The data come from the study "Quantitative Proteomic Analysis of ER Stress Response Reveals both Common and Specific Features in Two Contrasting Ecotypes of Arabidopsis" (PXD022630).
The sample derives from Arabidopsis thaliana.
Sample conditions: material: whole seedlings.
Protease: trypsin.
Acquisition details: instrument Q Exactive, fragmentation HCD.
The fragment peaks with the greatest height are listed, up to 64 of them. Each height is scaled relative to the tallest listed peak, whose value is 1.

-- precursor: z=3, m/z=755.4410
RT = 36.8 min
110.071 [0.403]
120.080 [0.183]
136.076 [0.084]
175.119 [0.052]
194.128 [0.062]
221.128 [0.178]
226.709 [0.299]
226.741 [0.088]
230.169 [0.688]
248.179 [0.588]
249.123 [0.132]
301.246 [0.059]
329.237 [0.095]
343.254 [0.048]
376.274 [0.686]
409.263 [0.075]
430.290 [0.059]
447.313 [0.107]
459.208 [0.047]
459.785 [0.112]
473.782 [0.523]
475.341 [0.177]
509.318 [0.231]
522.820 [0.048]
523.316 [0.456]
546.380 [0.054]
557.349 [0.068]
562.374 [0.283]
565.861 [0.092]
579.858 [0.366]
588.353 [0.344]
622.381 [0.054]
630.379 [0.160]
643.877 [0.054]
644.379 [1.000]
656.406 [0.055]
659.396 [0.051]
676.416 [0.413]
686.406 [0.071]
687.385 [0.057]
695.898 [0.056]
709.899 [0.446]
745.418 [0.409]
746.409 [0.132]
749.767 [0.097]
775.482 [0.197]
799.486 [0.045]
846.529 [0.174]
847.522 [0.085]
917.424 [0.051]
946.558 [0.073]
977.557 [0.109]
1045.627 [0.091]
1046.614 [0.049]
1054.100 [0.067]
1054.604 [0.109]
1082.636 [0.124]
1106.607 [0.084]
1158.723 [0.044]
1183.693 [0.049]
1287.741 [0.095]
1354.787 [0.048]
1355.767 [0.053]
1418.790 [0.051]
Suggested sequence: [+229.1629]-TK[+229.1629]EEVIEMAVNSVK[+229.1629]
Reliability: secure, 99%
PTMs: a TMT 6/10/11-plex tag on the N-terminus, a TMT 6/10/11-plex tag on K2 and a TMT 6/10/11-plex tag on K14; Calculated monoisotopic mass: 2263.3066 Da; Mass error: -2.4 ppm; Share of listed intensity explained: 59%; Backbone bonds with an ion: 11 of 13; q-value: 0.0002; Residues whose order the peaks leave open: T1-E3
Ion assignments:
110.071 [0.403] [unknown]
120.080 [0.183] [unknown]
136.076 [0.084] [unknown]
175.119 [0.052] [unknown]
194.128 [0.062] [unknown]
221.128 [0.178] [unknown]
226.709 [0.299] [unknown]
226.741 [0.088] [unknown]
230.169 [0.688] [whole tag]
248.179 [0.588] [unknown]
249.123 [0.132] [unknown]
301.246 [0.059] [unknown]
329.237 [0.095] [unknown]
343.254 [0.048] [unknown]
376.274 [0.686] [y1]
409.263 [0.075] [b3(2+)]
430.290 [0.059] [unknown]
447.313 [0.107] [unknown]
459.208 [0.047] [unknown]
459.785 [0.112] [unknown]
473.782 [0.523] [b4(2+)]
475.341 [0.177] [y2]
509.318 [0.231] [unknown]
522.820 [0.048] [unknown]
523.316 [0.456] [b5(2+)]
546.380 [0.054] [unknown]
557.349 [0.068] [unknown]
562.374 [0.283] [y3]
565.861 [0.092] [unknown]
579.858 [0.366] [b6(2+)]
588.353 [0.344] [unknown]
622.381 [0.054] [unknown]
630.379 [0.160] [unknown]
643.877 [0.054] [unknown]
644.379 [1.000] [b7(2+)]
656.406 [0.055] [unknown]
659.396 [0.051] [y4-NH3]
676.416 [0.413] [y4]
686.406 [0.071] [unknown]
687.385 [0.057] [unknown]
695.898 [0.056] [unknown]
709.899 [0.446] [b8(2+)]
745.418 [0.409] [b9(2+)]
746.409 [0.132] [unknown]
749.767 [0.097] [precursor-NH3(3+)]
775.482 [0.197] [y5]
799.486 [0.045] [unknown]
846.529 [0.174] [y6]
847.522 [0.085] [y6 M+1]
917.424 [0.051] [unknown]
946.558 [0.073] [b4]
977.557 [0.109] [y7]
1045.627 [0.091] [b5]
1046.614 [0.049] [b5 M+1]
1054.100 [0.067] [unknown]
1054.604 [0.109] [unknown]
1082.636 [0.124] [unknown]
1106.607 [0.084] [y8]
1158.723 [0.044] [unknown]
1183.693 [0.049] [unknown]
1287.741 [0.095] [b7]
1354.787 [0.048] [unknown]
1355.767 [0.053] [unknown]
1418.790 [0.051] [b8]